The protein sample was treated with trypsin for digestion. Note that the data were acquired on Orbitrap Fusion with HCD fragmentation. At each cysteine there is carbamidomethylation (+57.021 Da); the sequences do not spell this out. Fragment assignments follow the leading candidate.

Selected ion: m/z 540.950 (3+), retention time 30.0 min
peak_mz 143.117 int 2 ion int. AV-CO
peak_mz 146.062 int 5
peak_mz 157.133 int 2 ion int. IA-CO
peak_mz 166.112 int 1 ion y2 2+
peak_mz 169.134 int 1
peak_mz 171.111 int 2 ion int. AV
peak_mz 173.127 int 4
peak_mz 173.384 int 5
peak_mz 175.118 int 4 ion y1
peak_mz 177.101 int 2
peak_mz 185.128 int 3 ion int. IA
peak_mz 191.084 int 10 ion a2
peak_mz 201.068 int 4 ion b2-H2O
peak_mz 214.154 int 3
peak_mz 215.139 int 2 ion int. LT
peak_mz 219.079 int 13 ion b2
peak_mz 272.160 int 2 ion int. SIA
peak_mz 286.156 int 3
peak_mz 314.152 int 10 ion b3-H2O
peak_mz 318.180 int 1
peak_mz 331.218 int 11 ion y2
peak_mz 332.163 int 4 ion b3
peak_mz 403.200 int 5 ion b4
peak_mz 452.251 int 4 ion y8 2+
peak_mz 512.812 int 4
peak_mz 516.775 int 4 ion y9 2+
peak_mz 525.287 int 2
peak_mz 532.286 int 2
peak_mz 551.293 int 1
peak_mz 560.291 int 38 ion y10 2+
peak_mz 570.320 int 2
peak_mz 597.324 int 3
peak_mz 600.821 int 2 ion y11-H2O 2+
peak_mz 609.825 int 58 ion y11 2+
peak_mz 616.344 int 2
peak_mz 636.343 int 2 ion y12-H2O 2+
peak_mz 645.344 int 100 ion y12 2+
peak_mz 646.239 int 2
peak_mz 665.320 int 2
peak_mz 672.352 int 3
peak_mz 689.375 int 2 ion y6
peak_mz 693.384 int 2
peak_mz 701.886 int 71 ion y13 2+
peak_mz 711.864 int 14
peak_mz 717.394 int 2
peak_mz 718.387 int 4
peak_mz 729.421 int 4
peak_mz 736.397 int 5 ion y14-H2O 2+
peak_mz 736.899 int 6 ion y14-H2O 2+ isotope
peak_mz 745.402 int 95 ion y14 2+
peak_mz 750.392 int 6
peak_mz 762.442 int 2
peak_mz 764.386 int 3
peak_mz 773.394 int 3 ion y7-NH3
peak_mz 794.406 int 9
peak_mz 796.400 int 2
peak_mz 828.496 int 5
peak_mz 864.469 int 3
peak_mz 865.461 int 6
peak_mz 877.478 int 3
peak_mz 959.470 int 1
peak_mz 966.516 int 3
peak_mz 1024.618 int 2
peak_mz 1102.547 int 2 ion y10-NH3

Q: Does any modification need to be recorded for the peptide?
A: None to report.

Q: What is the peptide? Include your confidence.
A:
1) MSIAVSELTSGVDRR | 0.99

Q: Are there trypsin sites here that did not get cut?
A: Missed cleavages: 1; C-terminal to R14.

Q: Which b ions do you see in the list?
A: b2, b3 and b4.

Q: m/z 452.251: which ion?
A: The peak at m/z 452.251 is y8 2+: the last 8 residues (LTSGVDRR), charge 2+.